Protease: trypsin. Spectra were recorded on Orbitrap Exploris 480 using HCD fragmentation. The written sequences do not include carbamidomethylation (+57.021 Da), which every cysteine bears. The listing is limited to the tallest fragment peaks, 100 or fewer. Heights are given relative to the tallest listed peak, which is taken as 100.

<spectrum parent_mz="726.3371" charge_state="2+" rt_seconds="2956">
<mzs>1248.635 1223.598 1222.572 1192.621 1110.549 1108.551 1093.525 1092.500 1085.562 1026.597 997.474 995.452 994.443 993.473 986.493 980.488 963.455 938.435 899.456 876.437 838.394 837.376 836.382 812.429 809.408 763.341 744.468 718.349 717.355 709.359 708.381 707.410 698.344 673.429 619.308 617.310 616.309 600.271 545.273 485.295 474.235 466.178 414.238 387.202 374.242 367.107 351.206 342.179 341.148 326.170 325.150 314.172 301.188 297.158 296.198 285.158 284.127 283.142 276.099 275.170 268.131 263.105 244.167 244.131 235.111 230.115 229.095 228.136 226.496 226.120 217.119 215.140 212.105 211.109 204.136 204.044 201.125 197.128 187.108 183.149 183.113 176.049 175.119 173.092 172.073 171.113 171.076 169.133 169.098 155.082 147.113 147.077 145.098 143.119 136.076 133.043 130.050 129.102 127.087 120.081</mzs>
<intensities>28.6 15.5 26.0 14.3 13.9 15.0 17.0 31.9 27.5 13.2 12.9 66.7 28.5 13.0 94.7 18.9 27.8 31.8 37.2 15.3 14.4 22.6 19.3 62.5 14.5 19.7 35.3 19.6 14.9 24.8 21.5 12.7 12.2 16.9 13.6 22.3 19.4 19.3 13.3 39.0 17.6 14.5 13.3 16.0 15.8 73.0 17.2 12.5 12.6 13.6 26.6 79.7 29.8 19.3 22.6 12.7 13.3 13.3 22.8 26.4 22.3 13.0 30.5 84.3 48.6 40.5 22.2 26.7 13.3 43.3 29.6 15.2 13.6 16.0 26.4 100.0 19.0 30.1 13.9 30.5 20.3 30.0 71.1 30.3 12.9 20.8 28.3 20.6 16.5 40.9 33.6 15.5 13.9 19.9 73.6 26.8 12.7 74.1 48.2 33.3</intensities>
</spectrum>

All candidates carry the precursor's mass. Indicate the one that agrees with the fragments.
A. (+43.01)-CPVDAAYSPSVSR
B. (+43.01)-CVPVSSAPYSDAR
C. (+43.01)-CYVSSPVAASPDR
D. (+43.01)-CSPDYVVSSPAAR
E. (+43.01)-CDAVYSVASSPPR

Chosen: C ((+43.01)-CYVSSPVAASPDR).

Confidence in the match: 0.90
Peaks accounted for:
133.043 imm C(cam)
136.076 imm Y
175.119 y1+
176.049 a1+
204.044 b1+
212.105 internal AAS-H2O
230.115 internal AAS
367.107 b2+
387.202 y3+
466.178 b3+
474.235 y4+
545.273 y5+
616.309 y6+
698.344 y7-NH3+
812.429 y8+
899.456 y9+
986.493 y10+
1085.562 y11+
1248.635 y12+